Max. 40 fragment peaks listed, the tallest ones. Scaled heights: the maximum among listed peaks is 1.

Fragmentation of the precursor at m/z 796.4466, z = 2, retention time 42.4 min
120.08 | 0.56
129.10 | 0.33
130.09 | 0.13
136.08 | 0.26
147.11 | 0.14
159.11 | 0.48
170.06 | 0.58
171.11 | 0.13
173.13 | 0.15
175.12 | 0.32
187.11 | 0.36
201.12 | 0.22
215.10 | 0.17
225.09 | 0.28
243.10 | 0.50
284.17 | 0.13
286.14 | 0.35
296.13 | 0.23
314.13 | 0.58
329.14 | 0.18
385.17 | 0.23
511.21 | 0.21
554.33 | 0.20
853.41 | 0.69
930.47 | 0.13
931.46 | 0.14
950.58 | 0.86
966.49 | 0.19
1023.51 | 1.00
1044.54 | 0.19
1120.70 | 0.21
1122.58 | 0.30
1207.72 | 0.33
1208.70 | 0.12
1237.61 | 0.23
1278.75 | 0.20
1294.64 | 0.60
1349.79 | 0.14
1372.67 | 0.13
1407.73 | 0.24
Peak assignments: y1-H2O 129.10 | y1-NH3 130.09 | y1 147.11 | a2 215.10 | b2-H2O 225.09 | b2 243.10 | y2 284.17 | a3 286.14 | b3-H2O 296.13 | b3 314.13 | b4 385.17 | b6-H2O 511.21 | y8 950.58 | y10 1120.70 | y11 1207.72 | y12 1278.75 | y13 1349.79
Call: (ac)-EAAASGLPLMVIIHK (leaning, 70%)

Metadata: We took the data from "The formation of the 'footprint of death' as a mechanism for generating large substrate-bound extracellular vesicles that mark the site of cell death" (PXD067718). Organism(s): Homo sapiens. Recorded for this sample: strain: A431; treatment: BH3-mimetic cocktail (ABT-737 plus S63845); dose: 2.5 µM ABT-737, 0.5 µM S63845. Enzyme: trypsin. Recorded with HCD fragmentation (instrument: Orbitrap Eclipse).